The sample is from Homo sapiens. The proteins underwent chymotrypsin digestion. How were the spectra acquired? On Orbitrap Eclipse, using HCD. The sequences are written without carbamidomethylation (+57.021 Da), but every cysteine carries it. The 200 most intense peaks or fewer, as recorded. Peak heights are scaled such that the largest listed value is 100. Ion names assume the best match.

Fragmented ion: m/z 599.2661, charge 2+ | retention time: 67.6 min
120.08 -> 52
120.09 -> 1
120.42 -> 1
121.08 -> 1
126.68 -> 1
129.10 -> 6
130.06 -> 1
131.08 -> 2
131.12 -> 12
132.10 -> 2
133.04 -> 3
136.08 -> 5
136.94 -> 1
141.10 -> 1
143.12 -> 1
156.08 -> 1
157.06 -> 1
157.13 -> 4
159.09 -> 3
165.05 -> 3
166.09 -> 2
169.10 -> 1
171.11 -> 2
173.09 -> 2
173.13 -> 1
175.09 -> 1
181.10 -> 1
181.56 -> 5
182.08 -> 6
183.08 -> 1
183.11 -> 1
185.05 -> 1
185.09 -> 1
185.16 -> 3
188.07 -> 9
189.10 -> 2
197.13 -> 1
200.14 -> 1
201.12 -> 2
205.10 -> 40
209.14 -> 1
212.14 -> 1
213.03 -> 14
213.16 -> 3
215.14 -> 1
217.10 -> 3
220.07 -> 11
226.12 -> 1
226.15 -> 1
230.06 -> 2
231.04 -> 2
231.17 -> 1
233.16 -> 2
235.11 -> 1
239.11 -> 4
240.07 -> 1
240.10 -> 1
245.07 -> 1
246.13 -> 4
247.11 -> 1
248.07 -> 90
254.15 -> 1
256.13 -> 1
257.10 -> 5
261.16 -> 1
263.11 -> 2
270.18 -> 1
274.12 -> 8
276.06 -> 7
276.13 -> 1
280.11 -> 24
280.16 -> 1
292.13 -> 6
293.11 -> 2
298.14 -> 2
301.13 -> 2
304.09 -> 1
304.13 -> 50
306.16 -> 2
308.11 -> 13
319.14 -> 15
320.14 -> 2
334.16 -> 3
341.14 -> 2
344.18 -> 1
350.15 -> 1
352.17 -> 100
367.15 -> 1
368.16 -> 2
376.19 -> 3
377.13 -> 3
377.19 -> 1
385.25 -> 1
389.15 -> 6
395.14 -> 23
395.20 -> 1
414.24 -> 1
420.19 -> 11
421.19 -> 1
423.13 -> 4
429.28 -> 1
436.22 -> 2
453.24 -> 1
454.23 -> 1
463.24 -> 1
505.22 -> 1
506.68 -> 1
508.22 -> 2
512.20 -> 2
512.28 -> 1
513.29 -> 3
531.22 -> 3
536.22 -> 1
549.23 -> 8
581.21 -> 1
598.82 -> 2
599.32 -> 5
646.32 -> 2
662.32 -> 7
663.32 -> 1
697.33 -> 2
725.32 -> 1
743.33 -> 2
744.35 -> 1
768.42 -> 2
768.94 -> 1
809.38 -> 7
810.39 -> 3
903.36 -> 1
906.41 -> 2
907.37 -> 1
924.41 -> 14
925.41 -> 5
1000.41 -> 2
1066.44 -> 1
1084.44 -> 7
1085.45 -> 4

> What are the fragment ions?
y1 +Y	182.08
y2 +H	319.14
y3 +T	420.19
y4 +E	549.23
y5 +I	662.32
y6 +F	809.38
y7 +D	924.41
y8 +C	1084.44
b2 +LC	274.12
b3 +D	389.15
b4 +F	536.22
y2-H2O	301.13
y4-H2O	531.22
y7-H2O	906.41
a2	246.13
a4	508.22
internal-ETH-H2O	350.15
internal-ETH	368.16
internal-DFI	376.19
internal-CDF	423.13
immonium F	120.08
immonium C(cam)	133.04
immonium Y	136.08
immonium F isotope	121.08
y1 isotope	183.08
y2 isotope	320.14
internal-DFI isotope	377.19
y3 isotope	421.19
y5 isotope	663.32
y6 isotope	810.39
y7 isotope	925.41
y8 isotope	1085.45

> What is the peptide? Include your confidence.
LCDFIETHY
Assignment confidence: 0.99

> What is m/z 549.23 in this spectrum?
The identity of the m/z 549.23 peak is y4: the last 4 residues (ETHY), charge 1+.

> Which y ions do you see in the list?
y1, y2, y3, y4, y5, y6, y7 and y8.

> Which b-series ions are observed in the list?
b2, b3 and b4.